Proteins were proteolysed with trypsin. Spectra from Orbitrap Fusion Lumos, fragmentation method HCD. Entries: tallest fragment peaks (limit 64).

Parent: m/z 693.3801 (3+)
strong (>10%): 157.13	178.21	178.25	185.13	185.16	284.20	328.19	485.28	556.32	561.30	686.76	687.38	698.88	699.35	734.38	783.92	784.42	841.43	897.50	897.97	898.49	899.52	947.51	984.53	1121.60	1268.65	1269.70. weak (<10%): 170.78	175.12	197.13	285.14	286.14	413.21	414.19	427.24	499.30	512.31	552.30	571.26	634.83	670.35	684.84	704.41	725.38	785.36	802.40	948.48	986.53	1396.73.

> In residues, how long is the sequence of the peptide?
21 amino acid residues.

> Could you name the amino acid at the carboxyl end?
Residue: arginine (R).

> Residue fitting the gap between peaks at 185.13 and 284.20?
For a gap of 99.07, the match is valine (V), with residue mass 99.07.

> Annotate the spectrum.
175.12 y1+ +R, 485.28 y5+, 556.32 y6+ +A, 897.50 y9+ +PLM, 984.53 y10+ +S, 1121.60 y11+ +H, 561.30 y11++, 1268.65 y12+ +F, 634.83 y12++, 670.35 y13++ +A, 1396.73 y14+ +G, 698.88 y14++, 734.38 y15++ +A, 783.92 y16++ +V, 841.43 y17++ +D, 897.97 y18++ +L, 947.51 y19++ +V, 185.13 b2+ +AI, 284.20 b3+ +V, 512.31 b5+ +LD, 552.30 y11-H2O++, 725.38 y15-H2O++, 157.13 a2+, 687.38 precursor-H2O+++, 286.14 internal DVA, 328.19 internal VLD, 784.42 y16++ iso1

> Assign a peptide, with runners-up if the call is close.
* AIVLDVAGAFHSPLMAPAAAR [0.99]

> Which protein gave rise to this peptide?
Uncharacterized protein (I4F81_001388, A0ACC3BLK1, Pyropia yezoensis), residues 493 to 513.

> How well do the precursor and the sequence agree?
Referenced to the computed m/z of 693.3787, the error is +2.0 ppm.

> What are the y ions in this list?
y1, y5, y6, y9, y10, y11, y12, y13, y14, y15, y16, y17, y18 and y19.